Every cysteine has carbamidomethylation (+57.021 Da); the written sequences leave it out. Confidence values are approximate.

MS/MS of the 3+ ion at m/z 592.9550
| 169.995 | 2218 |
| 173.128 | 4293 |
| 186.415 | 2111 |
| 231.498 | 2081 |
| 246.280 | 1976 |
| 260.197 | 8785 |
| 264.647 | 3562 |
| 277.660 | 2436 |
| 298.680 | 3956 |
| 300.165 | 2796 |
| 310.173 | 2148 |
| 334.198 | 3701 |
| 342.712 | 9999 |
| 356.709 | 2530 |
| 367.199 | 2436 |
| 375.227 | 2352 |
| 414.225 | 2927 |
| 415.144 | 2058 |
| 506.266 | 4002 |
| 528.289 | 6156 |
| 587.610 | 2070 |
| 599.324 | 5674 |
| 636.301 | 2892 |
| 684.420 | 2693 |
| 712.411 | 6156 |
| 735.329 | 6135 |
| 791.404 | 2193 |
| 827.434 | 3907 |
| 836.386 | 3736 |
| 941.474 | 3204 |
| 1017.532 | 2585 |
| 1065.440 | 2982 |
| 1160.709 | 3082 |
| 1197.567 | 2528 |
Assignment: RKQDALDNTNDMDLK
Assignment confidence: 99%
Also possible: none
Modified residues: none
Calculated mass: 1775.8472 Da
Explained intensity: 55%
Backbone bonds with an ion: 9 of 14
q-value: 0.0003
Fragment assignments: 260.20: y2 | 528.29: b4 | 712.41: b6 | 735.33: y6 | 599.32: b5 | 506.27: y4 | 827.43: b7 | 836.39: y7 | 264.65: b4 2+ | 941.47: b8 | 1065.44: y9 | 414.23: b7 2+ | 636.30: b11 2+ | 300.17: b5 2+ | 356.71: b6 2+ | 375.23: y3

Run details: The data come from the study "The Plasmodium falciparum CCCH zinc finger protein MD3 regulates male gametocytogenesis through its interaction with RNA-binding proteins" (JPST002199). Experimental condition: organism: Plasmodium falciparum. Enzymatic digestion was performed using trypsin. How were the ions fragmented? By HCD.